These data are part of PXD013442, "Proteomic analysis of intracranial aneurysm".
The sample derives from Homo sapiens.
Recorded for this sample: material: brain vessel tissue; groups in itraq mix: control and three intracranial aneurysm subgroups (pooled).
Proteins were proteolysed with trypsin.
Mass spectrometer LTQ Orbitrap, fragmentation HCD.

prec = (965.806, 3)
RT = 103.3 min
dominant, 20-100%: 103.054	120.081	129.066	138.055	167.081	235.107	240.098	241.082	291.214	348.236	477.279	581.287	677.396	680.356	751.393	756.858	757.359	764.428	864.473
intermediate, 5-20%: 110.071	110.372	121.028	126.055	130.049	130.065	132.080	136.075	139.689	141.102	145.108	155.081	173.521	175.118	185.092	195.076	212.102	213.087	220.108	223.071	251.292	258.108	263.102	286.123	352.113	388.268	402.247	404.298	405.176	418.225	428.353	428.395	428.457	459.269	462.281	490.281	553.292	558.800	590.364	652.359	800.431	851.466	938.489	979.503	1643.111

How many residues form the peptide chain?
A total of 23 residues.

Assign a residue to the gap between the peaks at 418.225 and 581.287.
The gap comes to 163.062. The residue that fits is tyrosine (Y), residue mass 163.063.

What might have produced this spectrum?
(itraq4)-LC(cam)YVALDFEQEMATAASSSSLE(cam)K(itraq4)
Conf.: good

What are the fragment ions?
m/z 120.081: imm. F
m/z 136.075: imm. Y
m/z 145.108: intact tag
m/z 235.107: DF-CO internal
m/z 240.098: EQ-H2O internal
m/z 258.108: EQ internal
m/z 263.102: DF internal
m/z 291.214: y1
m/z 405.176: FEQ internal
m/z 418.225: b2
m/z 459.269: y2-H2O
m/z 477.279: y2
m/z 553.292: a3
m/z 581.287: b3
m/z 590.364: y3
m/z 652.359: a4
m/z 677.396: y4
m/z 680.356: b4
m/z 751.393: b5
m/z 764.428: y5
m/z 851.466: y6
m/z 864.473: b6
m/z 938.489: y7
m/z 979.503: b7